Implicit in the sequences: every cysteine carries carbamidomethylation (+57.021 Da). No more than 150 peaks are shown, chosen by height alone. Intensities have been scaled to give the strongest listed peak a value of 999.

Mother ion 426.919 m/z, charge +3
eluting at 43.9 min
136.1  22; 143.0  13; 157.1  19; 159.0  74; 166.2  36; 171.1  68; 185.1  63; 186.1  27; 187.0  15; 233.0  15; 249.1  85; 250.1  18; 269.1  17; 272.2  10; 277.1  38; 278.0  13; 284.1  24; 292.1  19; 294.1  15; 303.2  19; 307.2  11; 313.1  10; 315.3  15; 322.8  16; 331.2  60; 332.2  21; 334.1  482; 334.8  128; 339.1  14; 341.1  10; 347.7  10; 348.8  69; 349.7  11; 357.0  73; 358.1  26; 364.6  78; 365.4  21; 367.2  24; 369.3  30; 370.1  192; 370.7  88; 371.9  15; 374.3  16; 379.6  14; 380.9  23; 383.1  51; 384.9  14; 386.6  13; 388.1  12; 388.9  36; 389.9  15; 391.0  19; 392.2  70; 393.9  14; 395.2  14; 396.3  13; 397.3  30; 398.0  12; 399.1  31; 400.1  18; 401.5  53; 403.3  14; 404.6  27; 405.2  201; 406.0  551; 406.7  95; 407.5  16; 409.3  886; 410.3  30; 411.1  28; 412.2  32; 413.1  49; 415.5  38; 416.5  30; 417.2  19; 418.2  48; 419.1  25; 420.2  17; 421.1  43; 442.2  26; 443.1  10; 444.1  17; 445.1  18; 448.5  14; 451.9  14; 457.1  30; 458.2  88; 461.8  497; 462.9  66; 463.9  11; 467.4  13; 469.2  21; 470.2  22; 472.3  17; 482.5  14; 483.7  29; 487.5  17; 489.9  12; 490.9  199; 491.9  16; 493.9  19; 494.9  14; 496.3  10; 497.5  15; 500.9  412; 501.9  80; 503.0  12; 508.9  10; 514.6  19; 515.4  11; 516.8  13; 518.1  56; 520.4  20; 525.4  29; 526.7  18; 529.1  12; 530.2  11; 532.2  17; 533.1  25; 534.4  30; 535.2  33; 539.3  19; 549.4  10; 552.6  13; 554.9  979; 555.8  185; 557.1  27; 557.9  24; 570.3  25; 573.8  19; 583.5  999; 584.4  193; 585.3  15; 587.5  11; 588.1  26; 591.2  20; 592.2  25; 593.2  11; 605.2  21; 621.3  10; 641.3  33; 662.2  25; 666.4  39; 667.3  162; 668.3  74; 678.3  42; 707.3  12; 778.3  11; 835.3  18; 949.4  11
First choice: LGWILIHDRR
Assignment confidence: 0.99
Modified residues: none
Calculated mass: 1277.7357 Da
Stretches of unproven order: L1-G2, L5-D8
Fragment matches: 171.1 is b2, 331.2 is y2, 405.2 is y6 2+, 461.8 is y7 2+, 554.9 is y8 2+

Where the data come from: The sample: material: liver. Proteins were subjected to digestion with trypsin. Method used for fragmentation: CID. Fragments were measured at unit resolution, so match them within 0.5 m/z.